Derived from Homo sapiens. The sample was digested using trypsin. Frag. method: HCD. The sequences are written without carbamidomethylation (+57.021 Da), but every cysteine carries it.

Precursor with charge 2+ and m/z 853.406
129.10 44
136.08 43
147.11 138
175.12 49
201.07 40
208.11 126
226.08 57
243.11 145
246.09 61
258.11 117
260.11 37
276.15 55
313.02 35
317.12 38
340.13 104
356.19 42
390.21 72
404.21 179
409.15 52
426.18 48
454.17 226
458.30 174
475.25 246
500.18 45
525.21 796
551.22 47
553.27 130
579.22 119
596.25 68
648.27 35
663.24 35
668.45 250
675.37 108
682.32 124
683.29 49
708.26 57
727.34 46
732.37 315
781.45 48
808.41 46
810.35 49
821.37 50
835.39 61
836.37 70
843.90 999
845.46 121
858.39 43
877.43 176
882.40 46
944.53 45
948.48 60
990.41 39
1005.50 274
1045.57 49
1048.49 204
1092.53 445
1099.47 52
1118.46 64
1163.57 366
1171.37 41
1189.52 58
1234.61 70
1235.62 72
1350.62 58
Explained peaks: {"y1-18": 129.10, "y1": 147.11, "b2-18": 208.11, "internal-MN": 246.09, "internal-GAE": 258.11, "y2": 276.15, "internal-MNA": 317.12, "b3-17": 340.13, "y4": 404.21, "b4-17": 454.17, "y5": 475.25, "b5-17": 525.21, "b6-17": 596.25, "y7": 675.37, "b7-17": 683.29, "b9-18": 810.35, "precursor-18^2+": 843.90, "y9": 877.43, "y10": 948.48, "y11": 1005.50, "y12": 1092.53, "b12-18": 1099.47, "y13": 1163.57, "y14": 1234.61, "y14 iso1": 1235.62}
Call: QPMNAASGAAMSLAGAEK via the M+1 peak - 0.90
Modified residues: none; Intensity explained: 62%; From protein: Amino acid transporter heavy chain SLC3A2 (SLC3A2, P08195); Protein positions: 123-140; Protein's organism: Homo sapiens; Measured neutral mass: 1704.797 Da (M+1 peak)